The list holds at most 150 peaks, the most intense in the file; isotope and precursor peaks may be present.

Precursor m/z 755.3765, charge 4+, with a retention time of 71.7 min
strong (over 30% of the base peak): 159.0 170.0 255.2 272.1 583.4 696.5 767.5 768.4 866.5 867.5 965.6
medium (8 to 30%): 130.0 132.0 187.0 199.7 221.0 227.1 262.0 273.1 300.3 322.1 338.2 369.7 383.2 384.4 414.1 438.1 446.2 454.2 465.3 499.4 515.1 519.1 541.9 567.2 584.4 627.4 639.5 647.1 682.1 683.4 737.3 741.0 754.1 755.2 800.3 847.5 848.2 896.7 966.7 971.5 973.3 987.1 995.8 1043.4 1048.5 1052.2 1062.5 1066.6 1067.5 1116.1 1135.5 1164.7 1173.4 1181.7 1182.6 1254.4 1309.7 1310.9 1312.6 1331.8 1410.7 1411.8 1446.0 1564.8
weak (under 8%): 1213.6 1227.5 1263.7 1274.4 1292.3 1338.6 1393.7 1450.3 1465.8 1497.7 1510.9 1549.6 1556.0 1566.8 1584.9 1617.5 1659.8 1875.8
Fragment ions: 446.2 (y4) | 583.4 (y5) | 696.5 (y6) | 767.5 (y7) | 384.4 (y7^2) | 866.5 (y8) | 965.6 (y9) | 1066.6 (y10) | 1181.7 (y11) | 1309.7 (y12) | 1410.7 (y13) | 1497.7 (y14) | 1584.9 (y15) | 300.3 (b2) | 322.1 (b5^2) | 1164.7 (y11-NH3) | 1393.7 (y13-NH3) | 1566.8 (y15-H2O) | 1213.6 (b10-NH3) | 272.1 (a2) | 159.0 (immonium W) | 584.4 (y5 M+1) | 867.5 (y8 M+1) | 966.7 (y9 M+1) | 1411.8 (y13 M+1)
Suggested sequence: WISKQQNC(+57.02)QGGFSSTQDTVVALHALSR
Match confidence: very high, 99%
Formula: C129H204N40O42S
Monoisotopic mass: 3017.4778 Da
Cleavages seen: 14 of 26
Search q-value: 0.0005
From protein: Alpha-2-macroglobulin (A2M, Q7SIH1)
Location: 1274-1300
Protein's organism: Bos taurus
Precursor neutral mass: 3017.477 Da
Residues the ladder does not order: W1-I2, S3-Q5, Q6-F12, A24-R27

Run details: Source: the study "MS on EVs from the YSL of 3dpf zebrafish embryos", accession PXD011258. The origin of the sample is Danio rerio. The peptides come from proteins digested with trypsin. Peptides were fragmented with HCD and the spectra were recorded on LTQ Orbitrap. Fragment m/z values are accurate only to about 0.5.